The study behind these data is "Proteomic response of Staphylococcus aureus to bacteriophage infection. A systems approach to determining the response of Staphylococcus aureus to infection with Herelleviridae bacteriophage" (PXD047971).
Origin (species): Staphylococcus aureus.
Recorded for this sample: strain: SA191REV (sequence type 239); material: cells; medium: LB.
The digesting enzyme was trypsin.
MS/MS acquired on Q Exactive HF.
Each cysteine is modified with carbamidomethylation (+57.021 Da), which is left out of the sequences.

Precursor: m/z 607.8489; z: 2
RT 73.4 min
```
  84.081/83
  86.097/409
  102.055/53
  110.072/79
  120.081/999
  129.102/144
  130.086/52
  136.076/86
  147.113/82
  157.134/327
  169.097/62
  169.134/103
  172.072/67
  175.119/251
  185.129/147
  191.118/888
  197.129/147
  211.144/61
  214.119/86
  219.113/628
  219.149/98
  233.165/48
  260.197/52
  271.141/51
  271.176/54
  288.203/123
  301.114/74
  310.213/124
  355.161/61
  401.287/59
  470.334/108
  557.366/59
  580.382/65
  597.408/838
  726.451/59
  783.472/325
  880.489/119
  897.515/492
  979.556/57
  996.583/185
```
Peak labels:
imm L/I 86.10
a2 157.13
b2 185.13
y1-H2O 129.10
y4 470.33
imm K-NH3 84.08
y1 147.11
y5 557.37
y2 260.20
y1-NH3 130.09
Assignment: ALDTGTVSPLLK
Confidence in the match: 0.75